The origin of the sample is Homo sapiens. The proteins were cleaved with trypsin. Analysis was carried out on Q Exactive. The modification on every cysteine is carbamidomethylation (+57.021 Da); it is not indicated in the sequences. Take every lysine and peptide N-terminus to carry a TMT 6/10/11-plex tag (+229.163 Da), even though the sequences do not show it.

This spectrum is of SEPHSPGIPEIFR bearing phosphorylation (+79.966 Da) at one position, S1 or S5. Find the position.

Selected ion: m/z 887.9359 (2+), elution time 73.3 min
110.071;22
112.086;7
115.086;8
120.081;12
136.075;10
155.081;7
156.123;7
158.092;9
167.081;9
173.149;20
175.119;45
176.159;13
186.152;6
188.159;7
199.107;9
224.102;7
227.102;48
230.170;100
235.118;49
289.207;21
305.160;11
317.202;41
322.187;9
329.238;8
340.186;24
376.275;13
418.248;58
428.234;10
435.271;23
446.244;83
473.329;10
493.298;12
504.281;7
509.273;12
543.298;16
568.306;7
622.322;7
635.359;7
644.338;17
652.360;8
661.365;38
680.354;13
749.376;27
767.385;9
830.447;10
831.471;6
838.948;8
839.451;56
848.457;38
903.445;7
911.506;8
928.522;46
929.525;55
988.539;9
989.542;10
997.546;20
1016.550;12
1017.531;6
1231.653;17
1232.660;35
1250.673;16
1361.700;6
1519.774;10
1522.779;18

S5 is the modified position, so the peptide reads SEPHS(ph)PGIPEIFR. When tested against b1 at 317.202, b2 at 446.244 and b3 at 543.298, the placement at S5 holds and the placement at S1 does not.

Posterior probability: 99%
Fragment matches: whole tag (230.170), b2 (446.244), a2 (418.248), int. PH (235.118), int. EP (227.102), y8 (928.522), y1 (175.119), b1 (317.202), y5 (661.365), b5-H3PO4 (749.376), int. IPE (340.186), y3 (435.271), imm(H) (110.071), a1 (289.207), y9-H3PO4 (997.546), y11-H3PO4 (1231.653), y5-NH3 (644.338), b3 (543.298), b4 (680.354), imm(F) (120.081), y2-NH3 (305.160), b2-H2O (428.234), y1-NH3 (158.092), y2 (322.187), int. EP-CO (199.107), a4 (652.360), precursor-H3PO4^2 (838.948), imm(R-NH3) (112.086), int. PG (155.081), b7-H3PO4 (903.445), y7 (831.471)